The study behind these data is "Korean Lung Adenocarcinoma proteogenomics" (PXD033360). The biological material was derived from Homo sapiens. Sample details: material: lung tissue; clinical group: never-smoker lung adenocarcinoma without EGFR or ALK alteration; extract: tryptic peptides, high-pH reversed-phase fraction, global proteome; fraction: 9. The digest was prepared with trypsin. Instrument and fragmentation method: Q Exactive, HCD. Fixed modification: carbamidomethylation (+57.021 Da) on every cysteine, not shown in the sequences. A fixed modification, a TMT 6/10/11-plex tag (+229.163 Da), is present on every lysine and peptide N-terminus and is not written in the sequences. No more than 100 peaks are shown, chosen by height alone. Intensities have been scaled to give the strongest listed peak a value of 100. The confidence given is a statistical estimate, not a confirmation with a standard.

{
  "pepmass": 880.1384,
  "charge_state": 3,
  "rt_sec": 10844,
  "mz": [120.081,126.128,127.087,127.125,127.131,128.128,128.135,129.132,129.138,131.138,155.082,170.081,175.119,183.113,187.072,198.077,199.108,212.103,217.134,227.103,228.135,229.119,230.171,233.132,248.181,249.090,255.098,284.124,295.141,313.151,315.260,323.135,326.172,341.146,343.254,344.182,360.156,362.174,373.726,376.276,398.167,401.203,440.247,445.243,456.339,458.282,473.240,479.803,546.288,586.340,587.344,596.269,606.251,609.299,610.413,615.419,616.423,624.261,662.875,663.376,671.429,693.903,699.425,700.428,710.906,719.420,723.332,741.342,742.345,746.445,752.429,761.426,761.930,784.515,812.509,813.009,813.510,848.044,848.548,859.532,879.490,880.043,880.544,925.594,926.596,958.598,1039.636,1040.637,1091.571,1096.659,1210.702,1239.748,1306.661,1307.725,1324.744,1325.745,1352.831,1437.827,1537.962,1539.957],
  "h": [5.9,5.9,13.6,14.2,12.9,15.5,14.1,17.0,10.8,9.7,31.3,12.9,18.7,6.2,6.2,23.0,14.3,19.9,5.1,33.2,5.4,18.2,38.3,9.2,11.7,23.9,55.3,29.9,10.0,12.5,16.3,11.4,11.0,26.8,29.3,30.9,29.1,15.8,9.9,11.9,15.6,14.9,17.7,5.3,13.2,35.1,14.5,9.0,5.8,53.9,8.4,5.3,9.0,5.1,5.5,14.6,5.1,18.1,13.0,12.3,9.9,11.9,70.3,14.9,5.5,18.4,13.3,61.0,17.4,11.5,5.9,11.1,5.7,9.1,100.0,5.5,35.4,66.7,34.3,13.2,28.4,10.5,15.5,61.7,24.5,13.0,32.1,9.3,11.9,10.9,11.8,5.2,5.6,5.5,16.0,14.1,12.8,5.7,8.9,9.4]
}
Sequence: LDQILLNGNNITM[+15.9949]LVPGGEGPEV [0.99]
Chemical formula: C112[13C]4H193N28[15N]O38S
Matched intensity: 54%
Bonds covered: 14 of 22
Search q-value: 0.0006
Protein match: U6 snRNA-associated Sm-like protein LSm5 (LSM5, Q9Y4Y9)
Residues: 69-91
Order not fixed by the main ion series: T12-V15, P16-E19, P21-V23
Labelled peaks: {"126.128": "reporter", "127.125": "reporter", "127.131": "reporter", "128.128": "reporter", "128.135": "reporter", "129.132": "reporter", "129.138": "reporter", "131.138": "reporter", "212.103": "int(PGG)", "229.119": "y2-H2O", "230.171": "tag ion", "284.124": "int(EGP)", "315.260": "a1", "326.172": "y3-H2O", "341.146": "int(PGGE)", "343.254": "b1", "344.182": "y3", "362.174": "int(ITM[+15.9949])", "398.167": "int(PGGEG)", "401.203": "y4", "458.282": "b2", "586.340": "b3", "587.344": "b3+i", "671.429": "a4", "699.425": "b4", "700.428": "b4+i", "723.332": "y8-H2O", "741.342": "y8", "742.345": "y8+i", "784.515": "a5", "812.509": "b5", "813.510": "b5+i", "925.594": "b6", "926.596": "b6+i", "1039.636": "b7", "1040.637": "b7+i", "1096.659": "b8", "1210.702": "b9", "1307.725": "b10-NH3", "1324.744": "b10", "1325.745": "b10+i", "1437.827": "b11"}